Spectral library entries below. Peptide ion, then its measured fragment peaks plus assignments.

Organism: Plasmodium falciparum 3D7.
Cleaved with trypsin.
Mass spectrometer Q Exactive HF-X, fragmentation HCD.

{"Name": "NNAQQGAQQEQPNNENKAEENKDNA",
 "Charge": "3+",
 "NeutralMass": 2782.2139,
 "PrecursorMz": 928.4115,
 "Mz": [1588.717, 1587.680, 1586.704, 1569.676, 1278.559, 1243.528, 1234.043, 1170.017, 1132.527, 1114.490, 1105.964, 986.420, 969.422, 933.440, 922.406, 898.401, 890.380, 819.350, 794.353, 793.852, 785.347, 697.346, 690.301, 667.284, 642.286, 624.263, 561.262, 556.246, 539.222, 522.196, 514.231, 496.213, 447.220, 428.190, 411.162, 386.171, 368.157, 317.158, 314.148, 300.131, 283.104, 257.125, 229.094, 214.724, 214.698, 212.067, 195.040],
 "y": [13, 30, 59, 21, 14, 11, 12, 19, 12, 19, 10, 11, 10, 23, 12, 10, 15, 15, 30, 20, 10, 11, 14, 13, 12, 9, 18, 20, 18, 13, 15, 12, 22, 22, 24, 22, 17, 12, 9, 98, 35, 20, 100, 27, 32, 40, 15],
 "annotation": ["", "", "y14+", "y14-NH3+", "", "", "y22-NH3++", "y21-NH3++", "y10+", "y20++", "y20-NH3++", "y17++", "", "", "y16++", "", "y8+", "y7+", "b8-H2O+", "y14++", "y14-NH3++", "", "y6+", "b7-NH3+", "", "", "y5+", "b5+", "b5-NH3+", "", "", "", "y4+", "b4+", "b4-NH3+", "", "", "", "internal-NAQ", "b3+", "b3-NH3+", "internal-QQ", "b2+", "", "", "b2-NH3+", ""]}
Estimated probability: 99%

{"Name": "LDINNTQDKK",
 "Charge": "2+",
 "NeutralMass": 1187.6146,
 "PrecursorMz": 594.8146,
 "Mz": [1086.512, 1075.542, 1058.518, 960.516, 943.479, 858.403, 847.427, 830.401, 812.393, 733.388, 716.365, 686.303, 619.344, 601.335, 576.322, 538.276, 518.295, 495.260, 480.760, 480.064, 424.219, 420.002, 390.237, 381.214, 361.188, 357.069, 356.072, 355.071, 285.011, 275.208, 234.146, 229.119, 214.120, 201.124, 183.114, 175.120, 147.113, 130.087, 129.103, 110.072, 91.058, 86.097, 84.081],
 "y": [3, 10, 4, 18, 3, 2, 41, 16, 3, 17, 4, 3, 8, 2, 12, 9, 7, 3, 17, 6, 6, 2, 6, 9, 5, 12, 25, 24, 10, 25, 10, 39, 11, 23, 12, 2, 19, 7, 22, 5, 5, 100, 10],
 "annotation": ["", "y9+", "y9-NH3+", "y8+", "y8-NH3+", "", "y7+", "y7-NH3+", "", "y6+", "y6-NH3+", "", "y5+", "y5-H2O+", "", "y9++", "y4+", "", "y8++", "", "y7++", "", "y3+", "", "", "", "", "", "", "y2+", "", "b2+", "", "a2+", "", "", "y1+", "y1-NH3+", "y1-H2O+", "", "", "imm(L/I)", "imm(K-NH3)"]}
Estimated probability: 99%

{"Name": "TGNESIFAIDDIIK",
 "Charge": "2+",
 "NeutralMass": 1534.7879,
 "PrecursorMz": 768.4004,
 "Mz": [1423.876, 1310.815, 1292.791, 1263.653, 1197.729, 1179.713, 1134.644, 1126.517, 1096.670, 1051.622, 1047.607, 1039.652, 1021.638, 987.490, 952.604, 934.524, 926.566, 908.556, 893.544, 825.521, 813.369, 807.512, 787.457, 780.461, 726.446, 716.425, 681.469, 675.342, 646.900, 639.419, 632.903, 603.339, 599.369, 590.359, 581.362, 568.383, 567.241, 562.252, 488.311, 471.187, 455.297, 454.159, 415.183, 402.162, 385.246, 385.138, 355.198, 344.145, 341.182, 301.115, 273.120, 254.151, 244.093, 215.139, 214.398, 187.144, 159.092, 159.077, 147.113, 129.103, 120.081],
 "y": [12, 24, 16, 20, 33, 63, 40, 7, 11, 9, 30, 19, 8, 39, 6, 100, 27, 13, 8, 18, 5, 6, 44, 7, 9, 22, 11, 18, 8, 15, 12, 25, 18, 35, 15, 24, 11, 21, 16, 12, 16, 14, 10, 18, 11, 11, 13, 15, 10, 10, 30, 34, 29, 23, 25, 18, 19, 25, 16, 85, 21],
 "annotation": ["", "", "", "", "", "", "y10+", "", "", "", "y9+", "", "", "", "", "y8+", "", "", "", "", "", "", "y7+", "", "", "y6+", "", "", "", "", "", "y5+", "", "", "", "", "", "", "y4+", "b5-H2O+", "", "", "internal-AIDD", "b4+", "", "b4-NH3+", "", "internal-IDD", "", "internal-GNE", "b3+", "", "", "", "", "", "", "b2+", "y1+", "y1-H2O+", "imm(F)"]}
Estimated probability: 99%

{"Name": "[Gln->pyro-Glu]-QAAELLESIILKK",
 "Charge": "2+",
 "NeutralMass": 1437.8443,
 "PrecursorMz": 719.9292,
 "Mz": [1383.623, 1312.565, 1241.547, 1232.222, 1167.602, 1139.483, 1113.496, 1076.535, 1056.706, 1002.443, 977.424, 976.433, 943.622, 869.397, 861.409, 831.532, 830.539, 820.861, 749.829, 732.368, 701.496, 692.810, 661.324, 614.460, 612.775, 609.323, 562.257, 557.250, 538.321, 529.358, 501.377, 496.243, 468.247, 450.236, 447.232, 412.292, 388.293, 383.157, 355.162, 327.203, 314.171, 275.208, 262.152, 254.114, 226.120, 201.123, 201.088, 171.113, 143.118, 133.086, 129.102, 110.072, 102.055],
 "y": [8, 9, 13, 6, 8, 7, 33, 6, 28, 7, 22, 42, 62, 9, 32, 21, 71, 9, 16, 26, 26, 7, 15, 10, 9, 17, 32, 19, 9, 8, 19, 44, 13, 11, 69, 13, 26, 100, 20, 18, 14, 26, 19, 34, 28, 23, 70, 60, 45, 32, 47, 34, 38],
 "annotation": ["", "", "", "", "", "", "", "", "y9+", "", "", "", "y8+", "", "", "", "y7+", "", "", "", "y6+", "", "", "y5+", "", "b6+", "", "", "", "", "y4+", "b5+", "a5+", "", "", "", "y3+", "b4+", "a4+", "", "internal-AEL", "y2+", "", "b3+", "a3+", "", "", "", "", "", "y1-H2O+", "", "imm(E)"]}
Estimated probability: 99%

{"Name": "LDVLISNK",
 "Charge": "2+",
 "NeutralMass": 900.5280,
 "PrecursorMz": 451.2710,
 "Mz": [912.934, 788.453, 673.425, 574.354, 472.291, 461.273, 423.245, 408.156, 371.243, 348.187, 331.296, 328.188, 324.113, 261.157, 229.119, 215.306, 215.275, 213.160, 201.124, 149.081, 147.113, 136.076, 131.071, 129.103, 120.081, 86.097, 84.082, 75.045, 74.061, 72.082, 70.066],
 "y": [4, 5, 11, 11, 5, 9, 4, 4, 3, 12, 3, 8, 3, 5, 16, 9, 10, 9, 19, 17, 16, 22, 33, 29, 20, 100, 17, 23, 11, 48, 23],
 "annotation": ["", "y7+", "y6+", "y5+", "", "y4+", "", "", "", "y3+", "", "b3+", "", "y2+", "b2+", "", "", "internal-VL", "a2+", "", "y1+", "", "", "y1-H2O+", "", "imm(L/I)", "imm(K-NH3)", "", "", "imm(V)", ""]}
Estimated probability: 99%